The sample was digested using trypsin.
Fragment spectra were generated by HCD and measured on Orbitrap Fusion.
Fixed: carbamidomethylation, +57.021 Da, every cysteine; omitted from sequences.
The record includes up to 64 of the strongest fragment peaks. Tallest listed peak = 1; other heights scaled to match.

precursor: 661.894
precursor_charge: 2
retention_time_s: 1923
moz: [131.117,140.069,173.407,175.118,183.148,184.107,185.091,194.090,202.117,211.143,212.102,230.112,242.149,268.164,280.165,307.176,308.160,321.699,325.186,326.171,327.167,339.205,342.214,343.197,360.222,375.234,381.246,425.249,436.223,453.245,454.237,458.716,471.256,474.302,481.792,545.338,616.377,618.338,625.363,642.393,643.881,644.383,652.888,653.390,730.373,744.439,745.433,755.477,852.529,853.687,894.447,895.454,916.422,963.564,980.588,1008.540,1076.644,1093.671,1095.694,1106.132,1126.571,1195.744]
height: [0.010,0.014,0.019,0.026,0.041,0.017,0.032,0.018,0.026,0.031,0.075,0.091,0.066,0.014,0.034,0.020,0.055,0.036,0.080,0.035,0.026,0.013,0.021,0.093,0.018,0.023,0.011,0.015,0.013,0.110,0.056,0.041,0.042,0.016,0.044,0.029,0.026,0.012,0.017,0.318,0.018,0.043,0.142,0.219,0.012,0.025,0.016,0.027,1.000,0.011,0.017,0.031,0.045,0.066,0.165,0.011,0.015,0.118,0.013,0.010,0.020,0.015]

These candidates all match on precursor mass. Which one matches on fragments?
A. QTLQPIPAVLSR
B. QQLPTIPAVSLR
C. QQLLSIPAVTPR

A fits best. Count the b and y ions that match: 13 for A, 7 for B and 1 for C.

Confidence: firm, 99%
Assigned peaks: 852.529 = y8; 642.393 = y6; 653.390 = p-H2O^2+i; 980.588 = y9; 652.888 = p-H2O^2; 1093.671 = y10; 453.245 = b4-H2O; 343.197 = b3; 230.112 = b2; 325.186 = b3-H2O; 212.102 = b2-H2O; 242.149 = internal LQ; 963.564 = y9-NH3; 481.792 = y9-H2O^2; 471.256 = b4; 183.148 = internal PI-CO; 321.699 = y6^2; 326.171 = b3-NH3; 211.143 = internal PI; 545.338 = y5; 755.477 = y7; 202.117 = a2; 175.118 = y1; 375.234 = y3; 625.363 = y6-NH3; 474.302 = y4; 1076.644 = y10-NH3; 268.164 = internal PAV; 381.246 = internal IPAV